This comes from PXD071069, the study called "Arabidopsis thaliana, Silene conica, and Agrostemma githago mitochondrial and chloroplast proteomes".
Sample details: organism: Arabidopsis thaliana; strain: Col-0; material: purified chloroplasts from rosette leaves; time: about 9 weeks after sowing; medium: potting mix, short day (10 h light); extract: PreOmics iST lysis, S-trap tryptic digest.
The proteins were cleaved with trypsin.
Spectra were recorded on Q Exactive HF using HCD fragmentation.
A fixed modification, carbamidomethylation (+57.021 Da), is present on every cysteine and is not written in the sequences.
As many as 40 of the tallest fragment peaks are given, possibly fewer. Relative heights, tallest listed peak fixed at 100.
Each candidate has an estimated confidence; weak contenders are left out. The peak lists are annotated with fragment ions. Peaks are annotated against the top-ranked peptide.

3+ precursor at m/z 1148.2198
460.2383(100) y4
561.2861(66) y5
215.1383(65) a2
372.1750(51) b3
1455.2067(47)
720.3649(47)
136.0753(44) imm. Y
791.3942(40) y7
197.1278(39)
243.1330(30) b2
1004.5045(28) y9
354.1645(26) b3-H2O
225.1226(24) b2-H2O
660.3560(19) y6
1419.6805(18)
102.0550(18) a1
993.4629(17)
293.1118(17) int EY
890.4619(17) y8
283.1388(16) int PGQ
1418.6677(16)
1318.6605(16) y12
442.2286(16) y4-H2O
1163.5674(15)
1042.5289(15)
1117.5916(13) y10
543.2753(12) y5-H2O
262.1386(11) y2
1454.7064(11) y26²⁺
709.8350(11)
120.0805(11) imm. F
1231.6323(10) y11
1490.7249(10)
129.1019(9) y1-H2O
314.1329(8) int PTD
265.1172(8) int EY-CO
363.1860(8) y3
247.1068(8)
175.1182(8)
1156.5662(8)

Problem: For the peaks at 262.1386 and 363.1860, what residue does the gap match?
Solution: The gap comes to 101.0474. The residue that fits is threonine (T), residue mass 101.0477.

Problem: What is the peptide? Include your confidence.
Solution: EIEYPGQVLRFEDNFDATSNLNVMVTPTDK (secure, 99%)

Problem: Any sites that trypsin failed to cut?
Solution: Uncut after R10; total 1.

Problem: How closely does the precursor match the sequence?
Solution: Theoretical m/z = 1148.2206, thus error = -0.7 ppm.